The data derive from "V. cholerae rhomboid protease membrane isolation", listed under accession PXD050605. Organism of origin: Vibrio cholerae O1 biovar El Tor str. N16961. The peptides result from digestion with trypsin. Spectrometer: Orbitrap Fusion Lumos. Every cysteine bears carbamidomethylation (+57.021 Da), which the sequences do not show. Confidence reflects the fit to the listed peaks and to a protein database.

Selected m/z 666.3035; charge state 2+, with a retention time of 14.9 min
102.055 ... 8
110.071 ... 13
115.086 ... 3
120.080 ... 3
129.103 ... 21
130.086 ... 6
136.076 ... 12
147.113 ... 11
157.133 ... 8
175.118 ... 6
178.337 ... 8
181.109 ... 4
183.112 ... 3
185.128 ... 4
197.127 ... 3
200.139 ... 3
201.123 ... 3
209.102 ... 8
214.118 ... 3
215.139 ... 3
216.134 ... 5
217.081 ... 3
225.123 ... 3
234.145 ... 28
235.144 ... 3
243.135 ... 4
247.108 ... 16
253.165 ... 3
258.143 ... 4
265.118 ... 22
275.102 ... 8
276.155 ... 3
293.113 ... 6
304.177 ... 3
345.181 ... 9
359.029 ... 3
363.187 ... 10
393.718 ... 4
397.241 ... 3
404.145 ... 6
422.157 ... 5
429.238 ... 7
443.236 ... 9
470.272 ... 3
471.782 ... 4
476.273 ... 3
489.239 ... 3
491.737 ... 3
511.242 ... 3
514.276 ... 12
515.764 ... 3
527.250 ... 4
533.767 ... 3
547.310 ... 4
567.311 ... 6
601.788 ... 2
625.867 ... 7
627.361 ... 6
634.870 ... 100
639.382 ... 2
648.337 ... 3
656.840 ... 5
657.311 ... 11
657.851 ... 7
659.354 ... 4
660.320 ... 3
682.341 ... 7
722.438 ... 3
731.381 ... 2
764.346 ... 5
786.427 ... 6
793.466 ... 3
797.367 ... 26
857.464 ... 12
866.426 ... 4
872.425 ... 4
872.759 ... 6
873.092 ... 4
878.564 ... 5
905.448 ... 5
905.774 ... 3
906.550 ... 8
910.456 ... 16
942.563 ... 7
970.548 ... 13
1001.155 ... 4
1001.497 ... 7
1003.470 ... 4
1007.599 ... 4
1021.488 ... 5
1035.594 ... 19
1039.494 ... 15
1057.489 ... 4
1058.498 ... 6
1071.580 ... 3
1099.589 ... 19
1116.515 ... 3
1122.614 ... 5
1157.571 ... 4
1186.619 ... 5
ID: EYEIDDYKEK
Match confidence: 99%
Elemental formula: C59H86N12O23; Matched intensity: 27%; From protein: 3'3'-cGAMP-specific phosphodiesterase 2 (VC_A0210, Q9KMV8); Protein's organism: Vibrio cholerae
Assignments: y6 797.367, a2 265.118, y1-H2O 129.103, y7 910.456, y8 1039.494, Y immonium 136.076, p-H2O++ 657.311, y1 147.113, b2-H2O 275.102, a1 102.055, y5 682.341, y1-NH3 130.086, b2 293.113, y4 567.311, b3-H2O 404.145, y8-H2O 1021.488, b3 422.157, y2-H2O 258.143, y8-H2O++ 511.242, y2 276.155, y9++ 601.788
Apparently also in the isolation window: LRQQLM[Oxidation]AIESK (2+, m/z 666.87): y2 234.145, y3 363.187, y4 476.273, y5 547.310, b6 786.427, b7 857.464, b8 970.548, b9 1099.589, b10 1186.619